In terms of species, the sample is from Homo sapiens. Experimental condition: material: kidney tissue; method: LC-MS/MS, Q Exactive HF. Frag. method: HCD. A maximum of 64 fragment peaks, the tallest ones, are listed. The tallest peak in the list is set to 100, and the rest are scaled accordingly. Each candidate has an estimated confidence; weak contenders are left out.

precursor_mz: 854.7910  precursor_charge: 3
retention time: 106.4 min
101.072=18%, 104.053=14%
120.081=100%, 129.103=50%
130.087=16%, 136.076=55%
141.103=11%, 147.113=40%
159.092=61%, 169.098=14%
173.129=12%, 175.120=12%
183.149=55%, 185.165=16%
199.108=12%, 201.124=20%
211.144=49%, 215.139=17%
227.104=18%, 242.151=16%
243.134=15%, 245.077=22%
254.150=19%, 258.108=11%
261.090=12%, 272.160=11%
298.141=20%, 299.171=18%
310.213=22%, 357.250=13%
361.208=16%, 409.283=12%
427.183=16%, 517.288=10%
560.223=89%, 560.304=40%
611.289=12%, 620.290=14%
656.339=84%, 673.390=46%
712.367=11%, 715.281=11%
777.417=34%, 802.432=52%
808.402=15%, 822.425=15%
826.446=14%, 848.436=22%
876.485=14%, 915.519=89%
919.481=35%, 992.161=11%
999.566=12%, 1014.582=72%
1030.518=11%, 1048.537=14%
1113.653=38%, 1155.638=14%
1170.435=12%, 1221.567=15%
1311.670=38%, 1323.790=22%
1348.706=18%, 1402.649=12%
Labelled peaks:
101.072	imm Q
120.081	imm F
129.103	y1-H2O
130.087	y1-NH3
147.113	y1
173.129	a2
201.124	b2
254.150	b3-H2O
272.160	b3
310.213	internal-PLV
361.208	y3
409.283	internal-PLVV
560.304	y5
673.390	y6
802.432	y7
915.519	y8
1014.582	y9
1113.653	y10
1221.567	b12-H2O
1323.790	y12
First choice: LSALDTSESSFTPLVVIELAQDVK
Conf.: 90%
Formula: C114H188N26O40
Error: +1.4 ppm
Organism: Homo sapiens
Neutral mass: 2561.351 Da